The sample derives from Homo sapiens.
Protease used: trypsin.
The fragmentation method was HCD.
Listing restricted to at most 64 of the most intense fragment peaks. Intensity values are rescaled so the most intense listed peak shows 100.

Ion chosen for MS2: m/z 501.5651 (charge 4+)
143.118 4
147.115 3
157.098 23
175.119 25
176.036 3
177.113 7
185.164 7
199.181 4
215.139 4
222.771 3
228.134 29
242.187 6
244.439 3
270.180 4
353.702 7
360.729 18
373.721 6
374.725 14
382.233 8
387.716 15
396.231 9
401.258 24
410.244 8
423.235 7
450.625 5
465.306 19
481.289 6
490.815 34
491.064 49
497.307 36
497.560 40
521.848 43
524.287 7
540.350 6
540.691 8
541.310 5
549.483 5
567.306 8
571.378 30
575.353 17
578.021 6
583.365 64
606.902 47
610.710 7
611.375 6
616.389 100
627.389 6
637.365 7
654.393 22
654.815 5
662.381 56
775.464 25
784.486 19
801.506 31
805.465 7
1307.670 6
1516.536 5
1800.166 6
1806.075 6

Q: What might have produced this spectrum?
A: (carb)-LVERLHAVLKPFLLRR (0.99)

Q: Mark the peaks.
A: 175.119 (y1 +R) | 801.506 (y6) | 401.258 (y6(2+)) | 465.306 (y7(2+) +K) | 521.848 (y8(2+) +L) | 571.378 (y9(2+) +V) | 606.902 (y10(2+) +A) | 450.625 (y11(3+) +H) | 540.350 (y13(3+) +RL) | 583.365 (y14(3+) +E) | 616.389 (y15(3+) +V) | 157.098 (b1 +(carb)-L) | 541.310 (b4 +VER) | 654.393 (b5 +L) | 396.231 (b6(2+) +H) | 481.289 (b8(2+) +AV) | 784.486 (y6-17) | 524.287 (b4-17) | 637.365 (b5-17) | 387.716 (b6-17(2+)) | 423.235 (b7-17(2+)) | 497.307 (prec-17(4+)) | 242.187 (LK internal) | 497.560 (prec-17(4+) M+1)